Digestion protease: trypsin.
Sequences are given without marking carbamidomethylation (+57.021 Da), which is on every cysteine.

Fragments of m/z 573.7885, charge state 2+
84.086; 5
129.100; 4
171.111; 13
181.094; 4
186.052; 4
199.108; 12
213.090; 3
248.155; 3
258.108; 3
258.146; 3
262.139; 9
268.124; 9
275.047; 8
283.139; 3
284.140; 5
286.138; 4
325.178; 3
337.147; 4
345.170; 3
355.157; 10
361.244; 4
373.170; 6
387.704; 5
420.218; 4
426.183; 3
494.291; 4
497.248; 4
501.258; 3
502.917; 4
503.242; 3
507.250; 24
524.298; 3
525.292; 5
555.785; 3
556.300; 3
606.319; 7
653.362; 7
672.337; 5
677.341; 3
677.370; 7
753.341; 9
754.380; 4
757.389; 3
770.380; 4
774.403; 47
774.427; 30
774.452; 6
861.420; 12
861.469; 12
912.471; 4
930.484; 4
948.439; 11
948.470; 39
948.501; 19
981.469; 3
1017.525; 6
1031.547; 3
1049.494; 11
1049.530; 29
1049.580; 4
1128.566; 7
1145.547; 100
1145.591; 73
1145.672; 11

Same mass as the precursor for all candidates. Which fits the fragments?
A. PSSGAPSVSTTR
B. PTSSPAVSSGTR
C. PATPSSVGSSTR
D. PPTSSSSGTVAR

Choice B, PTSSPAVSSGTR. Counting the matched b and y ions gives 2 for A, 10 for B, 3 for C and 2 for D.

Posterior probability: 99%
Assigned peaks: 774.403 y8, 948.470 y10, 1049.530 y11, 507.250 y5, 171.111 a2, 199.108 b2, 355.157 b4-H2O, 606.319 y6, 373.170 b4, 387.704 y8²⁺, 420.218 y4, 286.138 b3, 181.094 b2-H2O, 757.389 y8-NH3, 258.146 a3